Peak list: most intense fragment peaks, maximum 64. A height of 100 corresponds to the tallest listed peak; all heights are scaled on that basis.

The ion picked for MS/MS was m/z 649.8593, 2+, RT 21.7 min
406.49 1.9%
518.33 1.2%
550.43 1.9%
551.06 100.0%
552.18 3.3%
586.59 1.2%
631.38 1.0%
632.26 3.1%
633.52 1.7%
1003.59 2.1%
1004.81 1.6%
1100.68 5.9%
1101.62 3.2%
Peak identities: 1003.59 y9; 1100.68 y10; 551.06 y10++; 1101.62 y10 13C
First choice: VVPPFTTANQPK
Certainty: 0.60
Other possibilities: none of these [0.40]

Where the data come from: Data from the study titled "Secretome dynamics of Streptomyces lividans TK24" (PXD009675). Sample origin: Streptomyces lividans TK24. Recorded for this sample: strain: TK24; material: culture supernatant (secretome); medium: minimal medium; time: late-log exponential phase; method: in-solution digestion. The protease here was trypsin. The spectra were recorded with CID fragmentation. Fragment tolerance: 0.5 m/z.